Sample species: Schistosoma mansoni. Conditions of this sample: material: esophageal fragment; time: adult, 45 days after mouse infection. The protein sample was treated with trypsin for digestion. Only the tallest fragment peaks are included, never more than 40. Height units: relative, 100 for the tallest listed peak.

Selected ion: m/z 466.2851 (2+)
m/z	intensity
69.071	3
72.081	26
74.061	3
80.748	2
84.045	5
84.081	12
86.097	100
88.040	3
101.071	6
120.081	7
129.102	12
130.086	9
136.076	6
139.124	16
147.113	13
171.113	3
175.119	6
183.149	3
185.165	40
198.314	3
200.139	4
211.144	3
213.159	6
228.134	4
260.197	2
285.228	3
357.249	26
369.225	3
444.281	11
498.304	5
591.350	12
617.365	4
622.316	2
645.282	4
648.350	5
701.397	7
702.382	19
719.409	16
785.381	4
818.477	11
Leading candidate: IVQFSPLK - secure, 99%
Mods: none; Formula: C45H74N10O11; Precursor mass error: +1.9 ppm; Intensity explained: 83%; Protein match: Mannose-6-phosphate isomerase (A0A3Q0KIY2); Organism: Schistosoma mansoni; Observed mass: 930.556 Da
Matched peaks:
imm. V 72.081
imm. Q-NH3 84.045
imm. K-NH3 84.081
imm. L/I 86.097
imm. Q 101.071
imm. F 120.081
y_1-H2O 129.102
y_1-NH3 130.086
y_1 147.113
internal-PL-CO 183.149
a_2 185.165
internal-VQ-CO 200.139
internal-PL 211.144
b_2 213.159
internal-VQ 228.134
y_2 260.197
y_3 357.249
y_4 444.281
y_5 591.350
y_6-H2O 701.397
y_6-NH3 702.382
y_6 719.409
y_7 818.477